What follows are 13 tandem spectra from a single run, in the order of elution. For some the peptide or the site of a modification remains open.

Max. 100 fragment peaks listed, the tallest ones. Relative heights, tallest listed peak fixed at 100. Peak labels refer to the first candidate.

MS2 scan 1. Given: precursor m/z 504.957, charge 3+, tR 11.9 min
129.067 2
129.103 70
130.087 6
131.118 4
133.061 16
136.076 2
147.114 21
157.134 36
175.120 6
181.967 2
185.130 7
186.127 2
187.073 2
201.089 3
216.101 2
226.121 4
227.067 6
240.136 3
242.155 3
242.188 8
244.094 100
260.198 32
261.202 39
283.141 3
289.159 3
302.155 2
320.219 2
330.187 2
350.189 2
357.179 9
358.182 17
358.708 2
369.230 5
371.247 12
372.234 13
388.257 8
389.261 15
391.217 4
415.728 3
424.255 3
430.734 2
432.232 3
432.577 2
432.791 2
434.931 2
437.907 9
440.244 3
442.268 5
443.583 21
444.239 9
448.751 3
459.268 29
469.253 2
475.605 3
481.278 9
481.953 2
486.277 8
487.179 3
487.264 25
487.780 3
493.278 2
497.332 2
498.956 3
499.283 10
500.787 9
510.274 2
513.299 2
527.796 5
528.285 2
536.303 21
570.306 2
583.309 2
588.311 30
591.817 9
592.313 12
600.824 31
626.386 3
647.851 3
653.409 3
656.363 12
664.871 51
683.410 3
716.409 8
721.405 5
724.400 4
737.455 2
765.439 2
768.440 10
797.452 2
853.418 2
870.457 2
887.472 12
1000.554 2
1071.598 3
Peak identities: 157.134 -> a2, 175.120 -> y1, 185.130 -> b2, 289.159 -> y2, 350.189 -> y6-NH3^2, 358.708 -> y6^2, 415.728 -> y7^2, 424.255 -> b4-H2O, 442.268 -> b4, 443.583 -> y12^3, 444.239 -> y8^2, 459.268 -> y4, 481.278 -> y13^3, 498.956 -> parent-H2O^3, 499.283 -> parent-NH3^3, 500.787 -> y9^2, 513.299 -> b5, 527.796 -> b10^2, 536.303 -> y10^2, 570.306 -> y5-H2O, 588.311 -> y5, 591.817 -> y11-H2O^2, 592.313 -> y11-NH3^2, 600.824 -> y11^2, 626.386 -> b6, 656.363 -> y12-NH3^2, 664.871 -> y12^2, 683.410 -> b7, 716.409 -> y6, 721.405 -> y13^2, 797.452 -> b8, 870.457 -> y8-NH3, 887.472 -> y8, 1000.554 -> y9, 1071.598 -> y10
What it could be: {"ALKEALGNKEGINR": 0.99}
Mods: none | Elemental formula: C64H113N21O21 | Monoisotopic mass: 1511.8420 Da | Residues whose order the peaks leave open: G11-I12

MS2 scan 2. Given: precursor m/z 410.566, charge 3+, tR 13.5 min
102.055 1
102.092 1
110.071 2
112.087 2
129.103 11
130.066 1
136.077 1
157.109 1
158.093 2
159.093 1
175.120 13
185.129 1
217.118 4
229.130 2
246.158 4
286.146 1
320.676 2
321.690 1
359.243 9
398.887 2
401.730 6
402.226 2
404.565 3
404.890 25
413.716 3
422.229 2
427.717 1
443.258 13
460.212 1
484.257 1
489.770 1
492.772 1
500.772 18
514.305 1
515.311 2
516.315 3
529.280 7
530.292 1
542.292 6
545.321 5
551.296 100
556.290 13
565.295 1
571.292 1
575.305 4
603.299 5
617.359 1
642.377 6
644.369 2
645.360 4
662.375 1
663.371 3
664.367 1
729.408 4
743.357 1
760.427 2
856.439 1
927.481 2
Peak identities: 112.087 -> imm(R-NH3), 157.109 -> y1-H2O, 158.093 -> y1-NH3, 159.093 -> imm(W), 175.120 -> y1, 185.129 -> int(LA), 229.130 -> y2-NH3, 246.158 -> y2, 286.146 -> b5-NH3^2, 321.690 -> y5^2, 359.243 -> y3, 404.565 -> parent-H2O^3, 404.890 -> parent-NH3^3, 427.717 -> b7-NH3^2, 443.258 -> y7^2, 484.257 -> b4-NH3, 492.772 -> b8^2, 500.772 -> y8^2, 542.292 -> y9-H2O^2, 545.321 -> y4, 551.296 -> y9^2, 571.292 -> b5-NH3, 642.377 -> y5, 729.408 -> y6
What it could be: {"KTDRSPWLAR": 0.99}
Mods: none | Elemental formula: C54H88N18O15 | Monoisotopic mass: 1228.6677 Da | Residues whose order the peaks leave open: none

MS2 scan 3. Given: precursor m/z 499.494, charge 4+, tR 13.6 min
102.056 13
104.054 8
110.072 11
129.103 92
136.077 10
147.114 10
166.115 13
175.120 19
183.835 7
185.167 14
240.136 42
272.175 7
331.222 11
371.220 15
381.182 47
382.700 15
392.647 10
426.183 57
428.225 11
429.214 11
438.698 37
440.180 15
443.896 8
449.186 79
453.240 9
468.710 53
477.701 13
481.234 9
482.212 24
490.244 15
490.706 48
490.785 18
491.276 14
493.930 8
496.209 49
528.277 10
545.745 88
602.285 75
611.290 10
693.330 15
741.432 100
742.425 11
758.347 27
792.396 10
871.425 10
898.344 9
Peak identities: 102.056 -> imm(E), 136.077 -> imm(Y), 166.115 -> y2^2, 175.120 -> y1, 331.222 -> y2, 381.182 -> y6^2, 429.214 -> int(KQDG), 438.698 -> y7^2, 453.240 -> b8^2, 496.209 -> y8^2, 545.745 -> y9^2, 602.285 -> y10^2, 693.330 -> b6, 792.396 -> b7
What it could be: {"TYKQDGVIVDDGEEDRR": 0.99}
Mods: none | Elemental formula: C82H131N25O33 | Monoisotopic mass: 1993.9341 Da | Residues whose order the peaks leave open: T1-G6, G12-D15

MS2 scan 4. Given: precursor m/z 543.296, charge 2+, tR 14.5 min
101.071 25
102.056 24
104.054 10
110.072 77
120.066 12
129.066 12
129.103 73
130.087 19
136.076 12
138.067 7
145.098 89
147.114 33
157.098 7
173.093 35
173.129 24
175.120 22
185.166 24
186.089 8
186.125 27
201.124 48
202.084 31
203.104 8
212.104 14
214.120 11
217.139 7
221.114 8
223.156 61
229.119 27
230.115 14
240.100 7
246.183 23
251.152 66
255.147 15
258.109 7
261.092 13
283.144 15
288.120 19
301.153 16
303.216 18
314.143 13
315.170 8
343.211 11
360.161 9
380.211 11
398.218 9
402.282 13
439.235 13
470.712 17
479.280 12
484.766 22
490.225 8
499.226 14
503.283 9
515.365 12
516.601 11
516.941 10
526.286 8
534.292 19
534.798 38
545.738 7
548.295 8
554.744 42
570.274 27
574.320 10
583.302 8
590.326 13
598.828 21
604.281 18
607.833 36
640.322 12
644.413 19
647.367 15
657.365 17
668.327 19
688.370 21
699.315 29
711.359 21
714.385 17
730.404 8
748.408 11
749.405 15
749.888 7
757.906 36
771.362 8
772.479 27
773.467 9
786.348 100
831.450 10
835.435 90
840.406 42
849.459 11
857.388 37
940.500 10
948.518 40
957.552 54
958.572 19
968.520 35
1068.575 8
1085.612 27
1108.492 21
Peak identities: 102.056 -> imm(E), 110.072 -> imm(H), 129.103 -> y1-H2O, 130.087 -> y1-NH3, 147.114 -> y1, 223.156 -> a2, 240.100 -> int(GAE-H2O), 246.183 -> y2, 251.152 -> b2, 258.109 -> int(GAE), 380.211 -> b3-H2O, 398.218 -> b3, 503.283 -> y5, 534.292 -> parent-H2O^2, 574.320 -> y6, 583.302 -> b5, 640.322 -> b6, 688.370 -> y7, 711.359 -> b7, 835.435 -> y8, 840.406 -> b8, 948.518 -> y9
What it could be: {"HLFNAGAEVK": 0.99}
Mods: none | Elemental formula: C49H76N14O14 | Monoisotopic mass: 1084.5665 Da | Residues whose order the peaks leave open: none
Further peaks fit a co-eluting peptide: ISNVEQGQQELVKR [z=3] - 175.120 -> y1, 201.124 -> b2, 303.216 -> y2, 315.170 -> b3, 402.282 -> y3, 515.365 -> y4, 644.413 -> y5, 957.552 -> y8, 1085.612 -> y9

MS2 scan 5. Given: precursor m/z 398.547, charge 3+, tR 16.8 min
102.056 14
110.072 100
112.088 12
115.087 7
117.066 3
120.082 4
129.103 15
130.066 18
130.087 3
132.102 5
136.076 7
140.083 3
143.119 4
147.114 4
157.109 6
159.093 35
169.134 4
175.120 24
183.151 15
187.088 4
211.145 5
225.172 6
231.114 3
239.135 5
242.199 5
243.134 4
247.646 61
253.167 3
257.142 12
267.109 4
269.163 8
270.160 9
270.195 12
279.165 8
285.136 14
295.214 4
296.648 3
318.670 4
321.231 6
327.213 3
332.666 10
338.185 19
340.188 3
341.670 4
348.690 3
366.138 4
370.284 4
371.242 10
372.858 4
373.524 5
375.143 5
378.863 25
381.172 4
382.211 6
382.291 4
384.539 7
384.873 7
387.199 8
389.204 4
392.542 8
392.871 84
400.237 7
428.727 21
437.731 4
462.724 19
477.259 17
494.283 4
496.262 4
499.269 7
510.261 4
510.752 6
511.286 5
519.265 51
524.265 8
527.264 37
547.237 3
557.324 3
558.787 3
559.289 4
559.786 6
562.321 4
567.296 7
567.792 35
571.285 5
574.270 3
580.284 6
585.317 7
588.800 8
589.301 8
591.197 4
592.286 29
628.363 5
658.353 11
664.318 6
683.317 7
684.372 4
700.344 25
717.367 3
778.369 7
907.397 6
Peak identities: 102.056 -> imm(E), 112.088 -> imm(R-NH3), 136.076 -> imm(Y), 157.109 -> y1-H2O, 159.093 -> imm(W), 175.120 -> y1, 239.135 -> y3-NH3^2, 242.199 -> a2, 243.134 -> int(IE), 247.646 -> y3^2, 253.167 -> b2-NH3, 270.195 -> b2, 296.648 -> y4-NH3^2, 338.185 -> y2, 341.670 -> b5-H2O^2, 371.242 -> a3, 382.211 -> b3-NH3, 392.542 -> parent-H2O^3, 392.871 -> parent-NH3^3, 428.727 -> b6^2, 462.724 -> y6^2, 477.259 -> y3-NH3, 494.283 -> y3, 510.261 -> b7^2, 510.752 -> y7-NH3^2, 519.265 -> y7^2, 557.324 -> a4, 585.317 -> b4, 592.286 -> y4-NH3, 683.317 -> b5-NH3, 700.344 -> b5, 778.369 -> y5-NH3
What it could be: {"RIEWDRYR": 0.99}
Mods: none | Elemental formula: C53H80N18O14 | Monoisotopic mass: 1192.6101 Da | Residues whose order the peaks leave open: E3-W4

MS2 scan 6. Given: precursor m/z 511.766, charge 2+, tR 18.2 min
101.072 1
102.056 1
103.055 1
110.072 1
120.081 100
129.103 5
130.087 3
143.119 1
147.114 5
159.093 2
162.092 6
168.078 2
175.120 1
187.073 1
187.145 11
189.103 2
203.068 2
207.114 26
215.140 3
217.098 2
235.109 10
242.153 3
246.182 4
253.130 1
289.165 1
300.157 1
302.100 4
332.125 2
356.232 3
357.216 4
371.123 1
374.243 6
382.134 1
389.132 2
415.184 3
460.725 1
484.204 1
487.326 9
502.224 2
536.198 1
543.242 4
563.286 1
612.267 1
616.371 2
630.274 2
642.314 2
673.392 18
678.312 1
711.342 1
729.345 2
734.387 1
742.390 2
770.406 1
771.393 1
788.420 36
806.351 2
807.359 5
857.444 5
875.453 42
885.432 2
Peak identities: 101.072 -> imm(Q), 102.056 -> imm(E), 120.081 -> imm(F), 129.103 -> y1-H2O, 130.087 -> y1-NH3, 147.114 -> y1, 187.073 -> int(GE), 203.068 -> int(SD), 207.114 -> a2, 217.098 -> b2-H2O, 235.109 -> b2, 242.153 -> int(IQ), 246.182 -> y2, 300.157 -> int(GEI), 302.100 -> int(DGE), 332.125 -> b3-H2O, 356.232 -> y3-H2O, 357.216 -> y3-NH3, 374.243 -> y3, 389.132 -> int(SDGE), 415.184 -> int(DGEI), 487.326 -> y4, 536.198 -> b5, 616.371 -> y5, 673.392 -> y6, 770.406 -> y7-H2O, 771.393 -> y7-NH3, 788.420 -> y7, 857.444 -> y8-H2O, 875.453 -> y8
What it could be: {"FSDGEIQVK": 0.99}
Mods: none | Elemental formula: C45H71N11O16 | Monoisotopic mass: 1021.5080 Da | Residues whose order the peaks leave open: none

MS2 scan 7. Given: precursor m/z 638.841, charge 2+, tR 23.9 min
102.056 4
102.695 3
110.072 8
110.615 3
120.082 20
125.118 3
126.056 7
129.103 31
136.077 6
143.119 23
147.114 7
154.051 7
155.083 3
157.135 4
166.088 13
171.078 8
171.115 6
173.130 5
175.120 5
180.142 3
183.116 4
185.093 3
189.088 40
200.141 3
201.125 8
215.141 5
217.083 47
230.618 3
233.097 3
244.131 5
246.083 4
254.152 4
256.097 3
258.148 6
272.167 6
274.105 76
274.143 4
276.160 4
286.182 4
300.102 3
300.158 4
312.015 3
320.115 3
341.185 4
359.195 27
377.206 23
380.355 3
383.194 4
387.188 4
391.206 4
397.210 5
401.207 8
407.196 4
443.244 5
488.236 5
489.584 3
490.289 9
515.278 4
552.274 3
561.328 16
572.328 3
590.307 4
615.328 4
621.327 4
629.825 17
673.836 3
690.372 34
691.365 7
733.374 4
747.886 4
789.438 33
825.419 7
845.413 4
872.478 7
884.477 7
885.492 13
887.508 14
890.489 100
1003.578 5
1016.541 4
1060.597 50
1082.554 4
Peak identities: 102.056 -> imm(E), 129.103 -> y1-H2O, 143.119 -> int(GI-CO), 147.114 -> y1, 171.115 -> int(GI), 173.130 -> int(TV-CO), 189.088 -> a2, 201.125 -> int(TV), 215.141 -> int(IT), 217.083 -> b2, 256.097 -> b3-H2O, 258.148 -> y2-H2O, 274.105 -> b3, 276.160 -> y2, 300.158 -> int(EGI), 359.195 -> y3-H2O, 377.206 -> y3, 387.188 -> b4, 401.207 -> int(EGIT), 488.236 -> b5, 490.289 -> y4, 561.328 -> y5, 690.372 -> y6, 789.438 -> y7, 872.478 -> y8-H2O, 890.489 -> y8, 1003.578 -> y9, 1060.597 -> y10
What it could be: {"SEGITVEAITEK": 0.99}
Mods: none | Elemental formula: C54H93N13O22 | Monoisotopic mass: 1275.6558 Da | Residues whose order the peaks leave open: S1-E2

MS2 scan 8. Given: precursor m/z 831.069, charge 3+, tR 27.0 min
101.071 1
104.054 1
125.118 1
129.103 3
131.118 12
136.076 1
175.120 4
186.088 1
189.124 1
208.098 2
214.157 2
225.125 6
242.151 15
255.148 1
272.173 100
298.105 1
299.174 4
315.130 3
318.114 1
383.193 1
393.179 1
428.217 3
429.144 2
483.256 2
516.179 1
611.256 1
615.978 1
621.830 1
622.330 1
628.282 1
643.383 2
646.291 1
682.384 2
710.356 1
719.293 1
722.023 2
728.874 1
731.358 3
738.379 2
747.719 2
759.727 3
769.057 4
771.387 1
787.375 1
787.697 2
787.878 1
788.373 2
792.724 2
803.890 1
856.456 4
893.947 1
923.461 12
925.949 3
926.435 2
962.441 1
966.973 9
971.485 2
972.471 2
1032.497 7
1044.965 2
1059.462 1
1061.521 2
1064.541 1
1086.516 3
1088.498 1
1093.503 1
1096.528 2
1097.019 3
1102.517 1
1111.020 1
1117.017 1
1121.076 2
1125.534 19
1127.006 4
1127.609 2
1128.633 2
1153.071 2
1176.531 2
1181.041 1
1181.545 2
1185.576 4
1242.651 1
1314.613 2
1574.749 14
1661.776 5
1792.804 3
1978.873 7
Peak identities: 101.071 -> imm(Q), 104.054 -> imm(M), 136.076 -> imm(Y), 175.120 -> y1, 186.088 -> int(QG), 214.157 -> a2, 225.125 -> b2-NH3, 242.151 -> b2, 255.148 -> y2-NH3, 272.173 -> y2, 299.174 -> b3, 315.130 -> int(QGE), 318.114 -> int(GEM), 428.217 -> b4, 621.830 -> y11^2, 622.330 -> y11^2 M+1, 628.282 -> b6-H2O, 646.291 -> b6, 719.293 -> int(PYEVDD), 728.874 -> y13^2, 923.461 -> y16^2, 966.973 -> y17^2, 1032.497 -> y18^2, 1088.498 -> y19-NH3^2, 1097.019 -> y19^2, 1117.017 -> y20-NH3^2, 1125.534 -> y20^2, 1181.041 -> y21-NH3^2, 1181.545 -> y21-NH3^2 M+1, 1242.651 -> y11
What it could be: {"LQGEMSPYEVDDSSPSIIRDPR": 0.90}
Mods: none | Elemental formula: C105H167N29O39S | Monoisotopic mass: 2490.1697 Da | Residues whose order the peaks leave open: L1-Q2, P7-E9, V10-D11, D12-D20

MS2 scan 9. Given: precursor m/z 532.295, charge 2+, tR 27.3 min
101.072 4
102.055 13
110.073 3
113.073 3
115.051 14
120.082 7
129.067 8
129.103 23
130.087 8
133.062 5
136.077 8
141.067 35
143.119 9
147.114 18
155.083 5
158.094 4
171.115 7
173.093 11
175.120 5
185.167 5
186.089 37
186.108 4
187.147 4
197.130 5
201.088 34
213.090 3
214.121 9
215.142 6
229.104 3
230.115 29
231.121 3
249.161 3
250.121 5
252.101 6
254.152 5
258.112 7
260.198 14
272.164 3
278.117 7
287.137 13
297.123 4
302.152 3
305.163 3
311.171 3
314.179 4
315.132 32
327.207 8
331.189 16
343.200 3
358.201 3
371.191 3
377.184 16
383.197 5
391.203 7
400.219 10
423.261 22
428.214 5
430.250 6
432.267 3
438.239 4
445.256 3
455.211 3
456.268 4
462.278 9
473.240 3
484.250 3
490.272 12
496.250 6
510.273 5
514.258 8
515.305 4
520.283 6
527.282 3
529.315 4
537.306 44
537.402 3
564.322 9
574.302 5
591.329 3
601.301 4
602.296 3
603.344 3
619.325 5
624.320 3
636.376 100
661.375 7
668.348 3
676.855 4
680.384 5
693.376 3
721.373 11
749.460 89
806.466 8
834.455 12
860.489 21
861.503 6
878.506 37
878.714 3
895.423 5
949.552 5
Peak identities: 101.072 -> int(GA-CO), 102.055 -> imm(E), 115.051 -> b2, 129.067 -> int(GA), 129.103 -> y1-H2O, 130.087 -> y1-NH3, 136.077 -> imm(Y), 147.114 -> y1, 158.094 -> a3, 173.093 -> int(AE-CO), 186.089 -> b3, 201.088 -> int(AE), 214.121 -> int(VN), 250.121 -> int(NY-CO), 258.112 -> int(GAE), 260.198 -> y2, 278.117 -> int(NY), 287.137 -> a4, 297.123 -> b4-H2O, 315.132 -> b4, 327.207 -> int(IVN), 377.184 -> int(VNY), 391.203 -> int(NYL), 400.219 -> a5, 423.261 -> y3, 428.214 -> b5, 490.272 -> int(IVNY), 520.283 -> y4-NH3, 527.282 -> b6, 537.306 -> y4, 636.376 -> y5, 749.460 -> y6, 860.489 -> y7-H2O, 878.506 -> y7
What it could be: {"GGAEIVNYLK": 0.99}
Mods: none | Elemental formula: C48H78N12O15 | Monoisotopic mass: 1062.5710 Da | Residues whose order the peaks leave open: none

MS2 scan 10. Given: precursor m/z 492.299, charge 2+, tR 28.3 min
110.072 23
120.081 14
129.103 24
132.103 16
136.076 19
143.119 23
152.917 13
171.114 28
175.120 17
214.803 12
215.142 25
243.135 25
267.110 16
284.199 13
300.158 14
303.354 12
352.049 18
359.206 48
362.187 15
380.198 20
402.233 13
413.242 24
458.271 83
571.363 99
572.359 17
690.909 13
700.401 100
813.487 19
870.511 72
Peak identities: 143.119 -> a2, 171.114 -> b2, 175.120 -> y1, 215.142 -> int(LE-CO), 243.135 -> int(LE), 284.199 -> b3, 300.158 -> int(GLE), 359.206 -> y3, 413.242 -> b4, 458.271 -> y4, 571.363 -> y5, 700.401 -> y6, 813.487 -> y7, 870.511 -> y8
What it could be: {"LGLELVSPR": 0.99}
Mods: none | Elemental formula: C44H78N12O13 | Monoisotopic mass: 982.5811 Da | Residues whose order the peaks leave open: S7-P8

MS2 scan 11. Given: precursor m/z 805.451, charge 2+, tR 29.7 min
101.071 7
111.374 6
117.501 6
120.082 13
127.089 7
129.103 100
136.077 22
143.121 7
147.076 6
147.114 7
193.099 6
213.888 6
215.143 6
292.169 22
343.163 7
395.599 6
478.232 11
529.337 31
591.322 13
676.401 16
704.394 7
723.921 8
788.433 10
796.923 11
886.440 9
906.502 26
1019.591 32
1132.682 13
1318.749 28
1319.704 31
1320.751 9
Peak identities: 120.082 -> imm(F), 129.103 -> y1-H2O, 136.077 -> imm(Y), 147.114 -> y1, 215.143 -> int(LT), 292.169 -> b2, 478.232 -> b4, 529.337 -> y5, 591.322 -> b5, 676.401 -> y6, 704.394 -> b6, 723.921 -> y13^2, 788.433 -> b7-NH3, 796.923 -> parent-NH3^2, 906.502 -> y8, 1019.591 -> y9, 1132.682 -> y10, 1318.749 -> y12
What it could be: {"YKGEILTEFPATLK": 0.99}
Mods: none | Elemental formula: C76H120N16O22 | Monoisotopic mass: 1608.8763 Da | Residues whose order the peaks leave open: G3-E4, T7-E8, P10-L13

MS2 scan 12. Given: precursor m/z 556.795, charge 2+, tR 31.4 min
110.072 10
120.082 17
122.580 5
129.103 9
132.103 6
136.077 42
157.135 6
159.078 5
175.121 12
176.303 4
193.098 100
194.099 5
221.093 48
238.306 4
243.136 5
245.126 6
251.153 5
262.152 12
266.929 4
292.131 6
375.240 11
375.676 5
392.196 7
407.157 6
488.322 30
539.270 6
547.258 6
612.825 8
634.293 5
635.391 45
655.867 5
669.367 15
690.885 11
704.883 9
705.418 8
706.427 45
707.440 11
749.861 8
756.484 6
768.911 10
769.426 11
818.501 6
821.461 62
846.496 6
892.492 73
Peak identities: 120.082 -> imm(F), 136.077 -> imm(Y), 175.121 -> y1, 193.098 -> a2, 221.093 -> b2, 245.126 -> y2-NH3, 262.152 -> y2, 292.131 -> b3, 375.240 -> y3, 407.157 -> b4, 488.322 -> y4, 635.391 -> y5, 706.427 -> y6, 821.461 -> y7, 892.492 -> y8
What it could be: {"GYADAFLISR": 0.99}
Mods: none | Elemental formula: C51H77N13O15 | Monoisotopic mass: 1111.5662 Da | Residues whose order the peaks leave open: G1-Y2

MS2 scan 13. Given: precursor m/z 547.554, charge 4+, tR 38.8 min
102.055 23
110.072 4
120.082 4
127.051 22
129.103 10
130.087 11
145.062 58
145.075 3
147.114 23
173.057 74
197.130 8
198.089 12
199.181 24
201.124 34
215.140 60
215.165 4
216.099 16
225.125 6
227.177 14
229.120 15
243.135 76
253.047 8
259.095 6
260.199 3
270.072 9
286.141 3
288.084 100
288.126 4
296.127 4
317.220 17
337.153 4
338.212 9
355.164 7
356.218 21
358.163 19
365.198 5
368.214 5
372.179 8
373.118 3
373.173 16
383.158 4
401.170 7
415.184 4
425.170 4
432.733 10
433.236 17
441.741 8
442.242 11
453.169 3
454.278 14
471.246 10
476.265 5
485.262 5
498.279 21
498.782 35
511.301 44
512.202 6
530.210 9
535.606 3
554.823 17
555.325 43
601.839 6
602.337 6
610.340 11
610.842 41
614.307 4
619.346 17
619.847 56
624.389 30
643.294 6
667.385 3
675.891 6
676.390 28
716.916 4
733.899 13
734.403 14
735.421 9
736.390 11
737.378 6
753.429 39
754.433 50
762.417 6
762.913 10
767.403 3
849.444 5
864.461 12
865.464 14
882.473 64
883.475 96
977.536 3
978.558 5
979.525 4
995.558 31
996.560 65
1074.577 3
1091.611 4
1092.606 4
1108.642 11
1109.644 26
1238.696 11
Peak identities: 102.055 -> imm(E), 110.072 -> imm(H), 120.082 -> imm(F), 129.103 -> y1-H2O, 130.087 -> y1-NH3, 147.114 -> y1, 433.236 -> y8-H2O^2, 442.242 -> y4, 498.782 -> y9^2, 555.325 -> y10^2, 610.340 -> y12-H2O^2, 610.842 -> y12-NH3^2, 619.346 -> y12^2, 667.385 -> y13-NH3^2, 675.891 -> y13^2, 865.464 -> y8-H2O, 883.475 -> y8, 978.558 -> y9-H2O, 979.525 -> y9-NH3, 996.560 -> y9, 1091.611 -> y10-H2O, 1092.606 -> y10-NH3, 1109.644 -> y10
What it could be: {"ATFYKPELAGIIDPKTTHGK": 0.55}

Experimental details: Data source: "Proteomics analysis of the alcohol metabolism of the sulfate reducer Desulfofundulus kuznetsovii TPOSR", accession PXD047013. The sample analysed here came from Desulfofundulus sp. TPOSR. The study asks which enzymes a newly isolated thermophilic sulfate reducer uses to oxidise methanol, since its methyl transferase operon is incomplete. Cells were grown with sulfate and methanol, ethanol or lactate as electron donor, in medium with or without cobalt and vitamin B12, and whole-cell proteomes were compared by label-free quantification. Digestion of the proteins employed trypsin. Fragmentation: HCD; instrument: Orbitrap Exploris 480.